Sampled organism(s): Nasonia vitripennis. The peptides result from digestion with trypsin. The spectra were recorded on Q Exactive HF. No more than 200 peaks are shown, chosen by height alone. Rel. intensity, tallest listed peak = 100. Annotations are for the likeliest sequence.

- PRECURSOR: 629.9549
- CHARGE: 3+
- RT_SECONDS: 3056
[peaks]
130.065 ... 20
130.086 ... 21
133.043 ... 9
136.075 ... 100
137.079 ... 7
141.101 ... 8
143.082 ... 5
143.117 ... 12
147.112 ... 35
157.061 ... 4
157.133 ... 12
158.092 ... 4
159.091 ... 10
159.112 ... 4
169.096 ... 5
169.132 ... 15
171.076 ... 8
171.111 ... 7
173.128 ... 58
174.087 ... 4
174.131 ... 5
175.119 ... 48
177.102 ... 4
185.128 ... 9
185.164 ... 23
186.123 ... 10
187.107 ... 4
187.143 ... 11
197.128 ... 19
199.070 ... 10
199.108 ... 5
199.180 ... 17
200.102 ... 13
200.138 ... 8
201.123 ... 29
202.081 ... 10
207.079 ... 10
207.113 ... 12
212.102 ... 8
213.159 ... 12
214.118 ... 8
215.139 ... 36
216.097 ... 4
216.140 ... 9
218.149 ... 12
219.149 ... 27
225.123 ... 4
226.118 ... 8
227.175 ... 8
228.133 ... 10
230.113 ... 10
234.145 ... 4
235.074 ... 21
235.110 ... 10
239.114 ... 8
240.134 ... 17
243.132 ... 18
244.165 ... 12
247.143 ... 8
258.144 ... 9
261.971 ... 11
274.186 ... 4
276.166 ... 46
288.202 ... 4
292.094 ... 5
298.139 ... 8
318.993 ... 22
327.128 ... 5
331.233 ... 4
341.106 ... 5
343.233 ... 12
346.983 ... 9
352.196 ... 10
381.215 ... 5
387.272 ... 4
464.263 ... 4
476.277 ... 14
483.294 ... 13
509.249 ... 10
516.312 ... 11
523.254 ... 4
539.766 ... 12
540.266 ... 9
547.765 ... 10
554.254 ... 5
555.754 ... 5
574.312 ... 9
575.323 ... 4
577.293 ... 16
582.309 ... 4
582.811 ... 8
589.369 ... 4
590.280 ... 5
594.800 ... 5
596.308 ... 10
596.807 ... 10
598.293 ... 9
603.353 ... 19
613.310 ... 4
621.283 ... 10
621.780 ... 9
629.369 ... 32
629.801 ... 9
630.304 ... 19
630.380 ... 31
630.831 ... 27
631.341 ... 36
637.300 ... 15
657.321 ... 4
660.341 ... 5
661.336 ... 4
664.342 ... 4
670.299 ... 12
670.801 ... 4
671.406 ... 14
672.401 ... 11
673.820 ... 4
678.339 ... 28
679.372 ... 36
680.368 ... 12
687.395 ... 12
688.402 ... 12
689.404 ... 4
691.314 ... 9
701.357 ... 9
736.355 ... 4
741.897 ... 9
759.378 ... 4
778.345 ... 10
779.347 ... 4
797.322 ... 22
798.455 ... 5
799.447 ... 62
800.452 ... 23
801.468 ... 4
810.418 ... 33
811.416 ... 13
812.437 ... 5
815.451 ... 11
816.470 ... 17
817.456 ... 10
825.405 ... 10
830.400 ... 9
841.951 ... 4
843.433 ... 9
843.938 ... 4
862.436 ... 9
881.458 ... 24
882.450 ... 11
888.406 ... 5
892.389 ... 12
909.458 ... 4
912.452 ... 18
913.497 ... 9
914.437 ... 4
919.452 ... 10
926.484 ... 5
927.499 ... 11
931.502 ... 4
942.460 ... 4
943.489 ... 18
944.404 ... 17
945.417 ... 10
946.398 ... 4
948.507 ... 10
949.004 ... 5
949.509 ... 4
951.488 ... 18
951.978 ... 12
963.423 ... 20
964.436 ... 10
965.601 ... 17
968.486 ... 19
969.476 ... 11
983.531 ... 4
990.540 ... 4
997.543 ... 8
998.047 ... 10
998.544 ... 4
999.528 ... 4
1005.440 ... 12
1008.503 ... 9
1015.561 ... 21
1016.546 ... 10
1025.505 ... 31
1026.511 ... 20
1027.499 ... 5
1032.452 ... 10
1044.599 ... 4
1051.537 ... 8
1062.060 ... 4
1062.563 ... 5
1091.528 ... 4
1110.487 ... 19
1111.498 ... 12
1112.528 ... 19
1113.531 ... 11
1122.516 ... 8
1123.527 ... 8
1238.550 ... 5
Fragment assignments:
mz,ion
136.075,imm(Y)
137.079,imm(Y) iso1
158.092,y1-NH3
173.128,a2
174.131,a2 iso1
175.119,y1
201.123,b2
276.166,y2
298.139,b3-NH3
554.254,y4
555.754,y9^2
670.299,y11^2
670.801,y11^2 iso1
691.314,y5
778.345,y6
779.347,y6 iso1
892.389,y7
946.398,y8-NH3
963.423,y8
1110.487,y9
1111.498,y9 iso1
1238.550,y10
Likeliest peptide: LSNSFTQFANSHYDTR (fairly high, 90%)
Modified residues: none; Chemical formula: C82H118N24O28; Theoretical neutral mass: 1886.8547 Da; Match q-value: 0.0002; Order not shown by the fragments: L1-S2, N3-F5, Y13-D14